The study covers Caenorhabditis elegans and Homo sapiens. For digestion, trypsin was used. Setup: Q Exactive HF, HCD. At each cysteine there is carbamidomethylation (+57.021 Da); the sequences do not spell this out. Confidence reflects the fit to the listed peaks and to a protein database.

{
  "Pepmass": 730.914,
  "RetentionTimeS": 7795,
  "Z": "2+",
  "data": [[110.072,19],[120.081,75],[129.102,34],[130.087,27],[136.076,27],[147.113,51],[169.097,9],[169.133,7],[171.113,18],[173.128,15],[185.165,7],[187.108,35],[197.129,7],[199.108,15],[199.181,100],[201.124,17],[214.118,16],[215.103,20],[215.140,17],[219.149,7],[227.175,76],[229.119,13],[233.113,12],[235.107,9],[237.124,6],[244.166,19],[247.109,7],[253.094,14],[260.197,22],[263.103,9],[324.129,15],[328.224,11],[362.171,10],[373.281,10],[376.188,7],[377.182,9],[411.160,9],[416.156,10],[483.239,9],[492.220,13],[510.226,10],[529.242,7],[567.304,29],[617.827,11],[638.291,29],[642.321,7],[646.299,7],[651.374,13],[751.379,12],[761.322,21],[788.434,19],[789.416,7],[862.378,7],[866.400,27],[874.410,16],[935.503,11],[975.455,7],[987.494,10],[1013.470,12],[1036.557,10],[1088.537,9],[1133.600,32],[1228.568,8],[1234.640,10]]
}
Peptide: LLTPTFHYDILK
Match confidence: 99%
Mods: none
Chemical formula: C71H109N15O18
Explained intensity: 64%
Neutral mass: 1459.813 Da
Peak assignments:
110.072 → imm H
120.081 → imm F
129.102 → y1-H2O
130.087 → y1-NH3
136.076 → imm Y
147.113 → y1
171.113 → int TP-CO
197.129 → int LT-H2O
199.108 → int TP
199.181 → a2
201.124 → int DI-CO
215.140 → int LT
227.175 → b2
229.119 → int DI
260.197 → y2
328.224 → b3
373.281 → y3
416.156 → int HYD
483.239 → int PTFH
529.242 → int HYDI
567.304 → y9^2+
617.827 → y10^2+
646.299 → int PTFHY
651.374 → y5
761.322 → int PTFHYD
788.434 → y6
935.503 → y7
1036.557 → y8
1088.537 → b9
1133.600 → y9
1234.640 → y10